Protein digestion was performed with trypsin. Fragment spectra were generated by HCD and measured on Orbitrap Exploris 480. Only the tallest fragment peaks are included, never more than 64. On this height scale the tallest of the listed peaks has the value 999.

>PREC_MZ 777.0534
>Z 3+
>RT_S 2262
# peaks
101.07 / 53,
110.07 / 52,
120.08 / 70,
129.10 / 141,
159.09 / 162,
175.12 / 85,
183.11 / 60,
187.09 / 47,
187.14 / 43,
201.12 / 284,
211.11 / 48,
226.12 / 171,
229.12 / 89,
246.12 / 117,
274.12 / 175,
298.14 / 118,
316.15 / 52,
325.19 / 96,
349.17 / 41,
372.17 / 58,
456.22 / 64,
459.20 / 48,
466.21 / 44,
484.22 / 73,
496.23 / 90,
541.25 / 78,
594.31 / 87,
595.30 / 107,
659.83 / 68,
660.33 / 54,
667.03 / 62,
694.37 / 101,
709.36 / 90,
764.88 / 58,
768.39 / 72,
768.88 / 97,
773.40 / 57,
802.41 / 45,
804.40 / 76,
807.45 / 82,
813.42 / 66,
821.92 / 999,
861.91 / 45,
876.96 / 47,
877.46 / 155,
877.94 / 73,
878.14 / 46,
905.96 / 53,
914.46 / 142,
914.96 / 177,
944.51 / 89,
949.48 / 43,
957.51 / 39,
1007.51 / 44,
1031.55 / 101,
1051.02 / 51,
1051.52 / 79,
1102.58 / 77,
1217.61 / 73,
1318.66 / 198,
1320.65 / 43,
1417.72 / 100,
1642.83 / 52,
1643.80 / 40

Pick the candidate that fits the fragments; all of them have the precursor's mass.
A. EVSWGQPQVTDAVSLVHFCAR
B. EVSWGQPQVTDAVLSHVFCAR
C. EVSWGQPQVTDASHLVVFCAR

EVSWGQPQVTDASHLVVFCAR, option C. A count of matched b and y ions gives 18 for A, 19 for B and 22 for C.

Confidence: high
Explained peaks: 175.12 y1, 349.17 y3, 496.23 y4, 595.30 y5, 694.37 y6, 807.45 y7, 944.51 y8, 1031.55 y9, 1102.58 y10, 1217.61 y11, 1318.66 y12, 659.83 y12 2+, 1417.72 y13, 709.36 y13 2+, 773.40 y14 2+, 1642.83 y15, 821.92 y15 2+, 914.46 y17 2+, 1007.51 y18 2+, 1051.02 y19 2+, 229.12 b2, 316.15 b3, 764.88 y14-NH3 2+, 905.96 y17-NH3 2+, 211.11 b2-H2O, 298.14 b3-H2O, 484.22 b4-H2O, 201.12 a2, 226.12 int(QP), 246.12 int(SW-CO), 274.12 int(SW), 325.19 int(PQV), 372.17 int(WGQ), 459.20 int(SWGQ), 101.07 imm. Q, 110.07 imm. H, 120.08 imm. F, 159.09 imm. W, 914.96 y17 2+ iso1, 1051.52 y19 2+ iso1